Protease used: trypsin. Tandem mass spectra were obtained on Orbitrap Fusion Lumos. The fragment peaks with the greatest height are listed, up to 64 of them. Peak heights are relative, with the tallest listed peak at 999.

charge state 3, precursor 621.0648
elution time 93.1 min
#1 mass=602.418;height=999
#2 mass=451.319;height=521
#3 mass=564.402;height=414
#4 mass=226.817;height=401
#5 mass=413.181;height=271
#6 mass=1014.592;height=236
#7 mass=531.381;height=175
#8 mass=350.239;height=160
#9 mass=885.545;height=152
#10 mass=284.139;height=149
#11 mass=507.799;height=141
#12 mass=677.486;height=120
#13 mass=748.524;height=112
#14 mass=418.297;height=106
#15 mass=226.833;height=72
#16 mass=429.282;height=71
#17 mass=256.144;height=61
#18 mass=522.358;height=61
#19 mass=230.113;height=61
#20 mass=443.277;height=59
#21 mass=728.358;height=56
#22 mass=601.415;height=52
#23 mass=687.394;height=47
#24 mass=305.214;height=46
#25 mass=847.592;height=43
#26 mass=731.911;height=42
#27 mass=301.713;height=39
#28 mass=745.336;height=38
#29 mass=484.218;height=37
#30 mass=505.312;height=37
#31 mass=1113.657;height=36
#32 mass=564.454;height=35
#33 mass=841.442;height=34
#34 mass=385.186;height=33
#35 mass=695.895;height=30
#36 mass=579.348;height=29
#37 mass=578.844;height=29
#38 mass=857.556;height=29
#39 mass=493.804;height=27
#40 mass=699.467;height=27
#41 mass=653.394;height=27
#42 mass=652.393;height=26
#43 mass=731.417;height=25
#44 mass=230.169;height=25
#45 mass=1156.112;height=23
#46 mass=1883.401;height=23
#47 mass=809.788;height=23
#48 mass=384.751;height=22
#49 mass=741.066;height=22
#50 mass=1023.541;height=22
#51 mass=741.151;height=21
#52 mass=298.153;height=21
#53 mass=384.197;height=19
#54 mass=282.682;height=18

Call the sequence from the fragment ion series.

The 3+ precursor ion, m/z 621.0648, has neutral mass 1860.173 Da.

Stepping through the y ions from the C-terminus, beginning from water plus a proton (19.018):
y1 451.319: +432.301 = K(+304.21)
y2 564.402: +113.083 = L/I
y3 677.486: +113.084 = L/I
y4 748.524: +71.038 = A
y5 847.592: +99.068 = V
From: last y ion; to: whole peptide (MH+); difference: 1013.59 = residues not identified by this step

Take a proton (1.007) as the start and read the b series from the N-terminus:
b1 418.297: +417.290 = L/I with the terminal +304.21
b2 531.381: +113.084 = L/I
b3 602.418: +71.037 = A
b4 699.467: +97.049 = P
b5 885.545: +186.078 = W
b6 1014.592: +129.047 = E
b7 1113.657: +99.065 = V

Record: peptide [+304.2071]-LIAPWEVAILK[+304.2071], matched; mass 1860.173 Da, calculated. The masses do not tell L from I, so that choice is not read from the ladders.

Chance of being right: 99%
Fragment assignments: 256.144 = int PW-CO; 284.139 = int PW; 305.214 = tag ion; 413.181 = int PWE; 418.297 = b1; 451.319 = y1; 484.218 = int APWE; 531.381 = b2; 564.402 = y2; 602.418 = b3; 677.486 = y3; 699.467 = b4; 748.524 = y4; 847.592 = y5; 857.556 = a5; 885.545 = b5; 1014.592 = b6; 1113.657 = b7